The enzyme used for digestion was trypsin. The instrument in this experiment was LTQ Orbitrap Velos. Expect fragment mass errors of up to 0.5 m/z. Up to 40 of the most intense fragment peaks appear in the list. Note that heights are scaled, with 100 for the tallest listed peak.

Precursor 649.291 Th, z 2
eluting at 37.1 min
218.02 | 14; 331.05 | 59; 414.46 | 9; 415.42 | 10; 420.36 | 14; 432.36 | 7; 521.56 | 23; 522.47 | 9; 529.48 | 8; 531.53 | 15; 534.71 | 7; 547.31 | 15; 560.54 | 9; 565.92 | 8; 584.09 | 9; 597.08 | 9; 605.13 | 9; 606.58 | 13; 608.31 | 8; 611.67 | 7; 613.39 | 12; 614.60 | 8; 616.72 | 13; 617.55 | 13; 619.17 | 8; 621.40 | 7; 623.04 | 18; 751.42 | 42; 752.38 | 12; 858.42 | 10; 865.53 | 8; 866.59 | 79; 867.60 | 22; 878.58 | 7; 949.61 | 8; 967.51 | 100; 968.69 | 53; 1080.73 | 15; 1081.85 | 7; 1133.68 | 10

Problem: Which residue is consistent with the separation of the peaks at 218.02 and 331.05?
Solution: Here the gap is 113.03, a match for leucine or isoleucine (L/I) with its residue mass of 113.08.

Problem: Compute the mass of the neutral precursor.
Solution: Result 1296.567 Da; calc: (m/z − 1.00728) × 2.

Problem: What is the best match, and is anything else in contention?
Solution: C(cam)GLTDTETC(cam)LK - 0.99

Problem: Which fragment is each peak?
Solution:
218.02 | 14 b(2); 331.05 | 59 b(3); 414.46 | 9 b(4)-H2O; 415.42 | 10 none; 420.36 | 14 y(3); 432.36 | 7 b(4); 521.56 | 23 y(4); 522.47 | 9 y(4) isotope; 529.48 | 8 b(5)-H2O; 531.53 | 15 none; 534.71 | 7 none; 547.31 | 15 b(5); 560.54 | 9 y(10)-H2O(2+); 565.92 | 8 none; 584.09 | 9 none; 597.08 | 9 none; 605.13 | 9 none; 606.58 | 13 none; 608.31 | 8 none; 611.67 | 7 none; 613.39 | 12 none; 614.60 | 8 none; 616.72 | 13 none; 617.55 | 13 none; 619.17 | 8 none; 621.40 | 7 none; 623.04 | 18 none; 751.42 | 42 y(6); 752.38 | 12 y(6) isotope; 858.42 | 10 none; 865.53 | 8 none; 866.59 | 79 y(7); 867.60 | 22 y(7) isotope; 878.58 | 7 b(8); 949.61 | 8 none; 967.51 | 100 y(8); 968.69 | 53 y(8) isotope; 1080.73 | 15 y(9); 1081.85 | 7 y(9) isotope; 1133.68 | 10 b(10)-H2O